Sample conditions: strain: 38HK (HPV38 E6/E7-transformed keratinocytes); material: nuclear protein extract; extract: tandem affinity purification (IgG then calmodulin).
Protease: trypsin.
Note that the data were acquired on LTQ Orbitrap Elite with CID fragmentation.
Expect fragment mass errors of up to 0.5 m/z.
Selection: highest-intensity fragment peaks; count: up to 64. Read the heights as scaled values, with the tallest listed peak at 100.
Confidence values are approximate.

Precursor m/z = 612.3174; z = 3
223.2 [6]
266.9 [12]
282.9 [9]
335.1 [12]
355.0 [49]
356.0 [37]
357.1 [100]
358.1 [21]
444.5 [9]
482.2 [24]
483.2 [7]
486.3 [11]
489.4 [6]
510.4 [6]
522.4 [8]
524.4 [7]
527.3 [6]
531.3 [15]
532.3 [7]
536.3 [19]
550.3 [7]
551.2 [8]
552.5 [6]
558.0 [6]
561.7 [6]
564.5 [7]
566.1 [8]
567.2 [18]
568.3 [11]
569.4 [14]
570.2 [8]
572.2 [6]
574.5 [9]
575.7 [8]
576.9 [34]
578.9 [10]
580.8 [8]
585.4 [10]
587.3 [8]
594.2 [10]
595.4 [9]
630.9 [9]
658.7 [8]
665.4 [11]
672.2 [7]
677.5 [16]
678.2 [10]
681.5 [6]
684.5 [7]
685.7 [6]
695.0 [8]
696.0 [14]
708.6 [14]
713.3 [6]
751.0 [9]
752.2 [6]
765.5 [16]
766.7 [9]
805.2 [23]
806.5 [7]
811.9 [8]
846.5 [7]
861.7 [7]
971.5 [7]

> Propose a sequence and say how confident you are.
IIDTAGLSEAVGLLM(ox)C(cam)R
Match confidence: 0.99

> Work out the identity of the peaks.
355.0 y5 2+
482.2 y3
805.2 y15 2+
536.3 b11 2+
765.5 y6
677.5 b14 2+
708.6 y5
335.1 y2
486.3 b10 2+ or a5
751.0 b15 2+
483.2 y3 isotope
861.7 y16 2+
564.5 b12 2+
684.5 b7
846.5 y7-H2O
971.5 b10